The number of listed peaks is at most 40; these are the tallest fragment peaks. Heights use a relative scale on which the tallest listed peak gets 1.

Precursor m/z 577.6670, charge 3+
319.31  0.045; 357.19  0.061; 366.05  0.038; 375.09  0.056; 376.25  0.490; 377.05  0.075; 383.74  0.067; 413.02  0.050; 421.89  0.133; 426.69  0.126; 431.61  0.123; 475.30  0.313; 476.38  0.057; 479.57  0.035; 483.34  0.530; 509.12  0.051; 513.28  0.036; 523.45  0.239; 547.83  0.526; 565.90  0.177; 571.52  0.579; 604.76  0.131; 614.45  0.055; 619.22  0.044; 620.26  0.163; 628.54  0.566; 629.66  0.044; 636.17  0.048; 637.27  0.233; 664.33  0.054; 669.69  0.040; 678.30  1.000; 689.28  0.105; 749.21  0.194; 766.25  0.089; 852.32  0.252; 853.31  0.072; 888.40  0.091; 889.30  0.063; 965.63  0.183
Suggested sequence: [TMT6plex]-LQFAYLENFK[TMT6plex] (confident)
Calculated monoisotopic mass: 1729.9809 Da | Mass error: -1.0 ppm | Bond coverage: 6 of 9 | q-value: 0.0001 | Measured neutral mass: 1729.979 Da
Identified fragments:
  678.30 b9^2
  571.52 precursor-H2O^3
  483.34 b6^2
  547.83 b7^2
  376.25 y1
  852.32 b5
  523.45 y2
  637.27 y3
  749.21 y4-NH3
  965.63 b6
  620.26 y3-NH3
  604.76 b8^2
  426.69 b5^2
  431.61 y5-NH3^2 or y5-H2O^2
  689.28 b4
  766.25 y4
  853.31 b5 isotope
  383.74 y4^2
  319.31 y3^2
  619.22 y3-H2O

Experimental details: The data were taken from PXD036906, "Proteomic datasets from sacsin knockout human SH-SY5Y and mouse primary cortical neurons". Sample species: Mus musculus. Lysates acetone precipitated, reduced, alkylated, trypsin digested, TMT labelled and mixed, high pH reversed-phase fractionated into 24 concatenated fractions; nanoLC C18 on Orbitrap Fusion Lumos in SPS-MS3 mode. Digestion of the proteins employed trypsin. Tandem mass spectra were obtained by CID. Fragment m/z values are accurate only to about 0.5.